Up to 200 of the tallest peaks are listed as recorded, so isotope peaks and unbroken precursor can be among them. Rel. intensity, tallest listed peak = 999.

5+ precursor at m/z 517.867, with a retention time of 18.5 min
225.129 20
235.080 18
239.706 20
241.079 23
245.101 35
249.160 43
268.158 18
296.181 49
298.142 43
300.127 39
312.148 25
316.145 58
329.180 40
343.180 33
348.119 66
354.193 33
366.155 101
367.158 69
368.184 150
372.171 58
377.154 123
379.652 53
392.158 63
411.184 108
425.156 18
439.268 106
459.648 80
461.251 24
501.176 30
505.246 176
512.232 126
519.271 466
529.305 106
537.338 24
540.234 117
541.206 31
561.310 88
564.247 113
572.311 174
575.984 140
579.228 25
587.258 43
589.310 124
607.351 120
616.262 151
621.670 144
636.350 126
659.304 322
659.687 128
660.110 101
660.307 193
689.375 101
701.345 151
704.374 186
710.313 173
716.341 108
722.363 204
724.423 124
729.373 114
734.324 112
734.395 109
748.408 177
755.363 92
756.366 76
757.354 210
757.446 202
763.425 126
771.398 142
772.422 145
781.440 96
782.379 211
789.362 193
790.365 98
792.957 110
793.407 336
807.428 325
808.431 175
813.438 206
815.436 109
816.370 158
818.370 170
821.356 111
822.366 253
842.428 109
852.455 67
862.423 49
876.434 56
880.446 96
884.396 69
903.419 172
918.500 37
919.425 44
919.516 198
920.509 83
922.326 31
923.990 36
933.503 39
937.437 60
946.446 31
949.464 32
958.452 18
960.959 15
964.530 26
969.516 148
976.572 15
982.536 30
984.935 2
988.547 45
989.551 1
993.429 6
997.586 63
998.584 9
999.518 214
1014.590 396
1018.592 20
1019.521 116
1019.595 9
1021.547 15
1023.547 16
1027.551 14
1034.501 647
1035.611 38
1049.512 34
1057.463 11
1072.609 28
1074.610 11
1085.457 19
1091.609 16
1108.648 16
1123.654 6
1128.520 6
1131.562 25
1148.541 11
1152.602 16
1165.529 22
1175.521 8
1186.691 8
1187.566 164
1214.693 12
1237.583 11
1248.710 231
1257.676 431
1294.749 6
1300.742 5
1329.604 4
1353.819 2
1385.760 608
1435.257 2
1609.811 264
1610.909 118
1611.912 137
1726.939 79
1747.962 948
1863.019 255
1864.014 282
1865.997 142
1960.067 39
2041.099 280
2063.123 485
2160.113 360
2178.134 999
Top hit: MIYDSLDYAKKNEPKHRLARH
Confidence in the match: 99%
Formula: C114H181N35O32S
Calculated mass: 2584.3333 Da
Matched intensity: 32%
Protein: Small ribosomal subunit protein eS24 (RPS24, P62847)
Position in protein: 74-94
Annotation: y18 2178.13, y14 1747.96, y11 1385.76, y17 2063.12, y10 1257.68, y8 1014.59, y18-H2O 2160.11, y15 13C 1864.01, y15 1863.02, y12^2+ 757.45, y12-H2O^2+ 748.41, y9^2+ 572.31, y6-NH3 772.42, y15^3+ 621.67, y13^2+ 792.96, y8-NH3 997.59, int(DSL) 316.15, y16^2+ 988.55, int(DSL-H2O) 298.14, b16-H2O^2+ 958.45, y17-NH3^2+ 1023.55, y8-NH3 13C 998.58

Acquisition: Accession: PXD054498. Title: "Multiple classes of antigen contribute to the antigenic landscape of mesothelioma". The sample material stems from Homo sapiens. Recorded for this sample: material: pleural effusion cells; clinical group: epithelioid malignant pleural mesothelioma; extract: HLA class I peptides (W6/32 immunoprecipitation). Enzyme field: none; sample not digested. MS/MS acquired on Bruker Daltonics timsTOF series.